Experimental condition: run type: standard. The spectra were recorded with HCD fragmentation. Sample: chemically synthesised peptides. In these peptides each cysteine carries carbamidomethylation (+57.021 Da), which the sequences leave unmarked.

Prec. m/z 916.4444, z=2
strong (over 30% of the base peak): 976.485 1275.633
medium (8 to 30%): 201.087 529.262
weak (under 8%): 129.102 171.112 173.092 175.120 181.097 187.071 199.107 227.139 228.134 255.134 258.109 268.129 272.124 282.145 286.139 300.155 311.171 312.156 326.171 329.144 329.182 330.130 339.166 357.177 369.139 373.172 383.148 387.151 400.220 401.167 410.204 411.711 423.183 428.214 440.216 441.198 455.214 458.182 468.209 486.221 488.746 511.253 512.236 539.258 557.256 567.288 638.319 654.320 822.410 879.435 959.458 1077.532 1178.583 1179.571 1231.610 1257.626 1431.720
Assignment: AEAEGVPTTPGPASGSTFR (99%)
PTMs: none
What each peak is:
* 171.112 = internal PT-CO
* 173.092 = a2
* 175.120 = y1
* 181.097 = internal PT-H2O
* 187.071 = internal EG
* 199.107 = internal PT
* 201.087 = b2
* 258.109 = internal AEG
* 268.129 = internal EGV-H2O
* 272.124 = b3
* 282.145 = internal PTT-H2O
* 286.139 = internal EGV
* 300.155 = internal PTT
* 330.130 = internal EAE
* 357.177 = internal AEGV
* 373.172 = a4
* 387.151 = internal EAEG
* 401.167 = b4
* 410.204 = internal PGPAS
* 440.216 = y9(2+)
* 488.746 = y10(2+)
* 529.262 = a6
* 557.256 = b6
* 567.288 = y5
* 638.319 = y13(2+)
* 822.410 = y8
* 879.435 = y9
* 959.458 = y10-NH3
* 976.485 = y10
* 1077.532 = y11
* 1257.626 = y13-H2O
* 1275.633 = y13
* 1431.720 = y15